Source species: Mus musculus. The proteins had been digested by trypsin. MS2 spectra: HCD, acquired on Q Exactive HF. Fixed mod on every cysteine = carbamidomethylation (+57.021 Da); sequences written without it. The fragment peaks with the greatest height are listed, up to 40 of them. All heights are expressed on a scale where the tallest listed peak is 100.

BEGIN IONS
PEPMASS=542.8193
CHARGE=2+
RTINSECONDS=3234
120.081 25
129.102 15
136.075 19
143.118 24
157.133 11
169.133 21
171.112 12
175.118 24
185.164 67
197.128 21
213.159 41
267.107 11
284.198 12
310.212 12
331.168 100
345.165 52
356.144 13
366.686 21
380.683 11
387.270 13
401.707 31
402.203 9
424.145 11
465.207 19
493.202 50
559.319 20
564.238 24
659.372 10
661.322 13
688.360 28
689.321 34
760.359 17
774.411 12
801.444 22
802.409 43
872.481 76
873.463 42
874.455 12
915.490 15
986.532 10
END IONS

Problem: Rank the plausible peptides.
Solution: VIALEGDIVR, almost certain, 99%

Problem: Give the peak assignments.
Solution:
ion	m/z
y1	175.118
a2	185.164
b2	213.159
b3	284.198
y3	387.270
y5	559.319
y6	688.360
y7	801.444
y8	872.481

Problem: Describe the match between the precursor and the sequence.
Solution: The m/z calculates to 542.8217, so the error is -4.4 ppm.